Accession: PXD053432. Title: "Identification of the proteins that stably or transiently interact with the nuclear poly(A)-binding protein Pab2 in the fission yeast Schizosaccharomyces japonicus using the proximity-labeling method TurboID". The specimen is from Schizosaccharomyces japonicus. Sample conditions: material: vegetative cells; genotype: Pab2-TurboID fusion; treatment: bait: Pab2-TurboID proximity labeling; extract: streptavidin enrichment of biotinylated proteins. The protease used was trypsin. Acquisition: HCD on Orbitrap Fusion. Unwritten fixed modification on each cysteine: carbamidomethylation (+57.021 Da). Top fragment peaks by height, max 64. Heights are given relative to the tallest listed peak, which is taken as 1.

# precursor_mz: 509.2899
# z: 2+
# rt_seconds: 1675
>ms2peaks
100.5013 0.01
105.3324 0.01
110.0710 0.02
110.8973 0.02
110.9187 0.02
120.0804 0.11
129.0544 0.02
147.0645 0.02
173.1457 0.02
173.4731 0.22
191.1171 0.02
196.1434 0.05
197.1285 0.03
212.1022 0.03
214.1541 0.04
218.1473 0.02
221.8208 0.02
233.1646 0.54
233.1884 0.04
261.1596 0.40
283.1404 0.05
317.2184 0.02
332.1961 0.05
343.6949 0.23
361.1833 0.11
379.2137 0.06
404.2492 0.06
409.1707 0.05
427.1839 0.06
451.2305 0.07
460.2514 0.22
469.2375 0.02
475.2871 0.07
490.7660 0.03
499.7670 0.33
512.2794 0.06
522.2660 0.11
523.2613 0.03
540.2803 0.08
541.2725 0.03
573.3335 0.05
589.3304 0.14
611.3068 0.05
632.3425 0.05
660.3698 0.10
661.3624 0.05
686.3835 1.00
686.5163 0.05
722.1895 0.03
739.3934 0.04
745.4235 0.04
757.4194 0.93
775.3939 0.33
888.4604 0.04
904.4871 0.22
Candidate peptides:
1. LFAPNASVAK, 0.99
Molecular formula: C47H76N12O13
Calculated mass: 1016.5655 Da
Precursor error: -0.2 ppm
Share of listed intensity explained: 62%
Backbone bonds with an ion: 8 of 9
Protein match: 60S ribosomal protein L20 (rpl20Aa, B6K219)
Residues: 28-37
Precursor neutral mass: 1016.565 Da
Fragment matches: 686.3835 = y7, 757.4194 = y8, 233.1646 = a2, 261.1596 = b2, 343.6949 = y7++, 904.4871 = y9, 589.3304 = y6, 120.0804 = F immonium, 540.2803 = internal-PNASVA, 475.2871 = y5, 404.2492 = y4, 379.2137 = y8++, 332.1961 = b3, 283.1404 = internal-APN, 212.1022 = internal-PN, 317.2184 = y3, 469.2375 = internal-PNASV, 218.1473 = y2